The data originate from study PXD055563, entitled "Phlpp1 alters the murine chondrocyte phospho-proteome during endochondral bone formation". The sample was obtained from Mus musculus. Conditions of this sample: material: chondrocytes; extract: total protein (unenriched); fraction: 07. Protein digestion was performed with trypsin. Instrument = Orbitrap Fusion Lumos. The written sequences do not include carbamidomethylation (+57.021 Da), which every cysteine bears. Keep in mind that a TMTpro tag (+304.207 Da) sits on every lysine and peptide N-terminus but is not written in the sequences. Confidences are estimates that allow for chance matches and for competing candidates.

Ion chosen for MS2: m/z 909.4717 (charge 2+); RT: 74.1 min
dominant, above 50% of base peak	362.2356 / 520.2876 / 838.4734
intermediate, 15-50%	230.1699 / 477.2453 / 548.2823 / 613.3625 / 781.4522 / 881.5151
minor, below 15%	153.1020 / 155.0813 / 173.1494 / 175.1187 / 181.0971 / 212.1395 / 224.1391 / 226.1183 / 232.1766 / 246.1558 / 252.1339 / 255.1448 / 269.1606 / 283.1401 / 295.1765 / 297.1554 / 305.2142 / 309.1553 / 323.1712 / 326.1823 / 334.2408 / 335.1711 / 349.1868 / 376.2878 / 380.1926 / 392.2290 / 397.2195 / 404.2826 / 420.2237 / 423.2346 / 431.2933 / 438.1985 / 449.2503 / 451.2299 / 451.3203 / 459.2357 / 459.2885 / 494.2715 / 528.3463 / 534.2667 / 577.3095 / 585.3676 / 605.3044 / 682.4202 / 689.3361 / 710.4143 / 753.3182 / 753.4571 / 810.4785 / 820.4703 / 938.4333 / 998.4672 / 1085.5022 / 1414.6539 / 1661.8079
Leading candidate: VISESPPDQWEAR
Assignment confidence: probable, 90%
Alternatives: none
Monoisotopic mass: 1816.9280 Da
Share of listed intensity explained: 8%
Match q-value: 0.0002
Species: Mus musculus
Residues whose order the peaks leave open: I2-E4, P6-D8, Q9-E11
Annotation: y1 at 175.1187; y2 at 246.1558; y5 at 689.3361; y8 at 998.4672; y9 at 1085.5022; y12 at 1414.6539; b1 at 404.2826; b5 at 820.4703; a1 at 376.2878; tag ion at 305.2142